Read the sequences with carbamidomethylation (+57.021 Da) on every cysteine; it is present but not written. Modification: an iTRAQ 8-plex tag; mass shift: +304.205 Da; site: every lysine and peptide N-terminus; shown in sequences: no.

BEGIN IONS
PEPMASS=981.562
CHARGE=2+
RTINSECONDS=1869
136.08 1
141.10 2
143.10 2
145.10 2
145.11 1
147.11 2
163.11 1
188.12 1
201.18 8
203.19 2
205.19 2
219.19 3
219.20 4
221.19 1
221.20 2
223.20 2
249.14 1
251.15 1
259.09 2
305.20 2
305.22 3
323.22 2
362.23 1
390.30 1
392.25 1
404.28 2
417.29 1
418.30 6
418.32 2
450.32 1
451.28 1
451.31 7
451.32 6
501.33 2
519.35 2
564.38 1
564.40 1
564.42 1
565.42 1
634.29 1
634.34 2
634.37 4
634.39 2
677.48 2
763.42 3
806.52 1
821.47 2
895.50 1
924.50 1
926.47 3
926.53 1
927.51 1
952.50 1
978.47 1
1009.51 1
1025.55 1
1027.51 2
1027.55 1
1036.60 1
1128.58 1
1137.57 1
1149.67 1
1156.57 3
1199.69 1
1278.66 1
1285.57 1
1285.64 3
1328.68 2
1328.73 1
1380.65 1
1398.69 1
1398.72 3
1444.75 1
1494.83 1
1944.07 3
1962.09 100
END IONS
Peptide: LTDEYTEELLK (high, 99%)
Chemical formula: C74[13C]14H144N18[15N]2O29
Calculated mass: 1961.0818 Da
Cleavages seen: 10 of 10
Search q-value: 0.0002
Order taken from the database: none
Interpreted peaks:
ion	m/z
imm(Y)	136.08
a1	390.30
b1	418.30
y1	451.32
b2-18	501.33
b2	519.35
y2	564.40
b3	634.37
y3	677.48
b4	763.42
y4	806.52
b5	926.47
b6-18	1009.51
b6	1027.51
y6	1036.60
b7	1156.57
y7	1199.69
y8	1328.73
b9	1398.69
parent	1962.09

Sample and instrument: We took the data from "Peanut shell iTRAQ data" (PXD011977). The sample derives from Arachis hypogaea. Experimental condition: run type: fraction series; material: shell; extract: high-pH reversed-phase peptide fraction; itraq channels: mixed treatment conditions. Protein digestion was performed with trypsin. Instrument of acquisition: TripleTOF 5600.